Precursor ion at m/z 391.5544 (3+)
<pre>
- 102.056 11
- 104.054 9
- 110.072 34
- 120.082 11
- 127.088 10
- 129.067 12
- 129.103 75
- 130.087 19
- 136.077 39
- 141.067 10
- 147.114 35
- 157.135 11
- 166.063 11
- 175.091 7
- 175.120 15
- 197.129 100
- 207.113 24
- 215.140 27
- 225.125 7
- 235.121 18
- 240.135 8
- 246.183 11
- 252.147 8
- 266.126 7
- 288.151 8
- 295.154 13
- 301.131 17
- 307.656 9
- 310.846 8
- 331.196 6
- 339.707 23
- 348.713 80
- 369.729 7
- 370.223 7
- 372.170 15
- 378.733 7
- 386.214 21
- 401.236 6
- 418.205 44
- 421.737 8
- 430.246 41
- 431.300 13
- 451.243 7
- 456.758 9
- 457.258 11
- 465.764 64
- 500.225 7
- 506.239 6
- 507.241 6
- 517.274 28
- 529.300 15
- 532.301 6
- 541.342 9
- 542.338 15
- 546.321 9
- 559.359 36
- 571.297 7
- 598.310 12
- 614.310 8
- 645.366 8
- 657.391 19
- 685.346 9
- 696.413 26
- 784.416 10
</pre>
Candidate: ELAYHQGKVK (confidence 0.99)
Mods: none; Formula: C53H85N15O15; Theoretical neutral mass: 1171.6350 Da; Bonds covered: 7 of 9; Protein match: Peptide chain release factor 2 (prfB, A0A8S0Y1N3); Measured neutral mass: 1171.641 Da
Peak assignments: 147.114: y1 +K | 246.183: y2 +V | 431.300: y4 +GK | 559.359: y5 +Q | 696.413: y6 +H | 348.713: y6^2 | 430.246: y7^2 +Y | 465.764: y8^2 +A | 310.846: y8^3 | 129.103: y1-H2O | 130.087: y1-NH3 | 542.338: y5-NH3 | 225.125: b2-H2O | 102.056: a1 | 215.140: a2 | 266.126: int HQ | 301.131: int YH | 372.170: int AYH | 451.243: int HQGK | 500.225: int AYHQ | 110.072: Imm-H | 136.077: Imm-Y

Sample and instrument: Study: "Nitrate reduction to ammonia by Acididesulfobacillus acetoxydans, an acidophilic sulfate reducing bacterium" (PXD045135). Origin (species): Acididesulfobacillus acetoxydans. Sample details: strain: DSM 29876; material: cells; medium: anoxic basal medium with glycerol and yeast extract; time: mid-exponential phase; treatment: nitrate as electron acceptor (20 mM nitrate). Digestion protease: trypsin. Fragmentation by HCD; spectra measured on Orbitrap Exploris 480.